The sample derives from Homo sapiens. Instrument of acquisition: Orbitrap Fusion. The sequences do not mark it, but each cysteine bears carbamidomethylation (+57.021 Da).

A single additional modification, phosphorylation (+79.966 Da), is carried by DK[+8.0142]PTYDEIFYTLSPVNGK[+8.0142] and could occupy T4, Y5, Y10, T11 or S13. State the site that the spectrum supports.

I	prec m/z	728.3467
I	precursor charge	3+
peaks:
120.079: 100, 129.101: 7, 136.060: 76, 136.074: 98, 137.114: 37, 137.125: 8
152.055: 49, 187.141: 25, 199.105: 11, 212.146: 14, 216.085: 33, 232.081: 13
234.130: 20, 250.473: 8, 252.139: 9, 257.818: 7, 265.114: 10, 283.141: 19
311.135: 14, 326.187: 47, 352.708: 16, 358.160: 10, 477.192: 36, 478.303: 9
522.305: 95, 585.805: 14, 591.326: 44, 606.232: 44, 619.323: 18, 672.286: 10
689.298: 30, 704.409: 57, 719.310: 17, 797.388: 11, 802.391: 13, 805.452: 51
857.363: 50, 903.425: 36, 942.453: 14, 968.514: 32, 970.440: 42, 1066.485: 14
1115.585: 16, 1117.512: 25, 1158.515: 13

The peptide is DK[+8.0142]PTYDEIFYTLS[+79.9663]PVNGK[+8.0142]; the site is S13. The signal assigned to y6 at 689.298 and y7 at 802.391 is compatible with S13 and not with T11. Evidence: y6 at 689.298, y7 at 802.391 and y8 at 903.425. Fits S13. Does not fit Y10. When tested against b7 at 857.363, y8 at 903.425 and b8 at 970.440, the placement at S13 holds and the placement at Y5 does not.

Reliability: 0.99
Annotation:
| m/z | ion |
|---|---|
| 120.079 | imm. F |
| 136.074 | imm. Y |
| 522.305 | y5 |
| 704.409 | y7-H3PO4 |
| 805.452 | y8-H3PO4 |
| 857.363 | b7 |
| 326.187 | y3 |
| 591.326 | y6-H3PO4 |
| 606.232 | PTYDE internal |
| 970.440 | b8 |
| 137.114 | y1-H2O |
| 477.192 | PTYD internal |
| 903.425 | y8 |
| 968.514 | y9-H3PO4 |
| 689.298 | y6 |
| 1117.512 | b9 |
| 234.130 | b2-H2O |
| 283.141 | FY-CO internal |
| 719.310 | PTYDEI internal |
| 352.708 | y7-H3PO4 2+ |
| 1115.585 | y10-H3PO4 |
| 1066.485 | y9 |
| 311.135 | FY internal |
| 942.453 | a8 |
| 212.146 | y2 |
| 802.391 | y7 |
| 199.105 | PT internal |
| 265.114 | TY internal |
| 358.160 | DEI internal |
| 252.139 | b2 |